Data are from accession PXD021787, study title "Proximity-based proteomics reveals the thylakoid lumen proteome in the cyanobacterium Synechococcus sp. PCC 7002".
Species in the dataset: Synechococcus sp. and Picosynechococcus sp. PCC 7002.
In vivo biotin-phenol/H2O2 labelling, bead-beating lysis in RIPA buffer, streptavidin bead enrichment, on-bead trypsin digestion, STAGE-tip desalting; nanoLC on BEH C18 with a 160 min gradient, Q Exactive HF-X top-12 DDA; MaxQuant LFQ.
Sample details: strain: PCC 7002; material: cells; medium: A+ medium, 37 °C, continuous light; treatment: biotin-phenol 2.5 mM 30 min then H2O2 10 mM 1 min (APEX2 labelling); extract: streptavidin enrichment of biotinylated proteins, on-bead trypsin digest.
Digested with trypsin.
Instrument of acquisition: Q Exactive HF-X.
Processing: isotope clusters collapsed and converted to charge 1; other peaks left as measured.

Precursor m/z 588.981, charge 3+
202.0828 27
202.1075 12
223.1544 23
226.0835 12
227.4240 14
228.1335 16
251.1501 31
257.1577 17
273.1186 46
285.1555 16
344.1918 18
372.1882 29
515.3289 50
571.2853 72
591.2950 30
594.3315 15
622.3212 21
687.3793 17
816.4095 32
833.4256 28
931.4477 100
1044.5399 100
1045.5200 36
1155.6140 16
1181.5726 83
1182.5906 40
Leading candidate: VSGGAVLHIDEGDLVQR (confidence 99%)
Modified residues: none; Formula: C75H125N23O26; Calculated mass: 1763.9166 Da; Cleavages seen: 8 of 16; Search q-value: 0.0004; Protein: DNA-directed RNA polymerase subunit beta' (rpoC2, B1XHW1); Neutral mass: 1763.921 Da
Identified fragments: [(202.0828, "internal SGG"), (223.1544, "internal LH-28"), (228.1335, "internal VQ"), (251.1501, "internal LH"), (273.1186, "internal SGGA"), (285.1555, "internal GGAV"), (344.1918, "y6(2+)"), (372.1882, "b5"), (515.3289, "y4"), (591.2950, "y10(2+)"), (687.3793, "y6"), (816.4095, "y7"), (833.4256, "y16(2+)"), (931.4477, "y8"), (1044.5399, "y9"), (1181.5726, "y10")]